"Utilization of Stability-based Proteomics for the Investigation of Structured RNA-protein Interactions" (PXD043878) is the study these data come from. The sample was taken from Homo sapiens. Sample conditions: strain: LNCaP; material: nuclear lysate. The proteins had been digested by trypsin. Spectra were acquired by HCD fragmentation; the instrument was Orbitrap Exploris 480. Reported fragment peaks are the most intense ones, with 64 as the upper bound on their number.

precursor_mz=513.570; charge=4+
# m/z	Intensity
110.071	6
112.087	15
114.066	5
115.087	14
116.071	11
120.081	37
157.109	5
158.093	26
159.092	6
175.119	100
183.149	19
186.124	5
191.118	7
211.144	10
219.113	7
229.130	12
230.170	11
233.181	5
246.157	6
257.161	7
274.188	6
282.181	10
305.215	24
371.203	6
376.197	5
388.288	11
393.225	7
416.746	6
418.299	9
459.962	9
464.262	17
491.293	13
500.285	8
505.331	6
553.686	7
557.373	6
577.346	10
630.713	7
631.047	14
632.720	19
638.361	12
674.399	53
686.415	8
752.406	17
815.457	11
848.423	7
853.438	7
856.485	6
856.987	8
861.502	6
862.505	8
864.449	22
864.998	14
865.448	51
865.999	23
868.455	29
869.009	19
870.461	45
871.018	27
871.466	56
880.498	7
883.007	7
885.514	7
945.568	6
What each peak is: y1 at 175.119, y2 at 246.157, y3 at 393.225, y4 at 464.262, y5 at 577.346, y6 at 674.399, b1 at 418.299, b4²⁺ at 416.746, b5 at 945.568, b6³⁺ at 459.962, b9³⁺ at 553.686, y1-H2O at 157.109, y1-NH3 at 158.093, y2-NH3 at 229.130, y3-NH3 at 376.197, b2-NH3 at 557.373, b3-NH3 at 686.415, b4-NH3 at 815.457, PIA internal at 282.181, PIAFA internal at 500.285, Imm-R-NH3 at 112.087, Imm-F at 120.081, whole tag at 305.215
Suggested sequence: [TMTpro]-LREELK[TMTpro]PIAFAR
Probability: 99%
Modifications: a TMTpro tag on the N-terminus and a TMTpro tag on K6 | Formula: C82[13C]14H161N21[15N]4O23 | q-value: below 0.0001 | Taxon: Homo sapiens | Neutral mass: 2050.251 Da | Order taken from the database: R2-E4